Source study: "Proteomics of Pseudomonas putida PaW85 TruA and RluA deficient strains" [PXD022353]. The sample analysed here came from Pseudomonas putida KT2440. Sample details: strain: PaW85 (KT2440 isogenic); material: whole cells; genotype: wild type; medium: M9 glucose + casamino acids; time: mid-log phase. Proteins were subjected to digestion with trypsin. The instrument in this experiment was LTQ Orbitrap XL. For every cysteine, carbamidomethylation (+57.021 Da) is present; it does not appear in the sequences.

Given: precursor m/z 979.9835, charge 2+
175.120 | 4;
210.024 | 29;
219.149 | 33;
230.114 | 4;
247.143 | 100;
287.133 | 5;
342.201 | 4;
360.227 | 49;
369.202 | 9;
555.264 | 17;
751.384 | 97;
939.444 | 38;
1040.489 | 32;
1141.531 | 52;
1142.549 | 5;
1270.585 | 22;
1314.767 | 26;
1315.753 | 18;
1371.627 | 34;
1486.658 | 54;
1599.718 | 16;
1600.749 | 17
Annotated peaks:
ion	m/z
y1	175.120
y3	369.202
y5	555.264
y7	751.384
y9	939.444
y10	1040.489
y11	1141.531
y12	1270.585
y13	1371.627
y14	1486.658
y15	1599.718
b2	247.143
b3	360.227
a2	219.149
internal ILD	342.201
Sequence: FVILDTETTGMPVGEGHR
Confidence: 99%
Elemental formula: C85H135N23O28S
Precursor mass error: -2.2 ppm
Bond coverage: 12 of 17
Taxon: Pseudomonas putida